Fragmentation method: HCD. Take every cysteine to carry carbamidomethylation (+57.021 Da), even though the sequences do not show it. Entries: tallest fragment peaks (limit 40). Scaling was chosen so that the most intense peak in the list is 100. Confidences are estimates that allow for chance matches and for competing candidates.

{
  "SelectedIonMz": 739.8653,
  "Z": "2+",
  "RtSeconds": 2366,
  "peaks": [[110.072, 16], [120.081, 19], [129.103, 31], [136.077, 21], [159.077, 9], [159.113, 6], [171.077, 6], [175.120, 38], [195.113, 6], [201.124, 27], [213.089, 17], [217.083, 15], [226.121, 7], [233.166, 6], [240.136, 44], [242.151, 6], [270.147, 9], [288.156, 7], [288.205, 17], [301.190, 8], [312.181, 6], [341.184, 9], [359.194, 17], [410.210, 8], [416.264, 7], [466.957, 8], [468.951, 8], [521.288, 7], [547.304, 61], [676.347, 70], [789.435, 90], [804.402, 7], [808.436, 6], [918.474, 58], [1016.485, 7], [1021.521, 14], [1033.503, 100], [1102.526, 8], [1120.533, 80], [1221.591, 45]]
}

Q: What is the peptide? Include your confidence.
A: ASVTSN[+0.9840]EIEMQLR
Match confidence: confident, 99%

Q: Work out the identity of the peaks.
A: b2 = 159.08, y1 = 175.12, internal-VT = 201.12, b3-H2O = 240.14, internal-QL = 242.15, internal-SVT-H2O = 270.15, internal-SVT = 288.16, y2 = 288.21, b4-H2O = 341.18, b4 = 359.19, y3 = 416.26, y4 = 547.30, y5 = 676.35, y6 = 789.44, y7 = 918.47, y8-NH3 = 1016.49, y8 = 1033.50, y9-H2O = 1102.53, y9 = 1120.53, y10 = 1221.59

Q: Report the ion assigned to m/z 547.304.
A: Ion y4 is the peak at m/z 547.304: the last 4 residues (MQLR), charge 1+.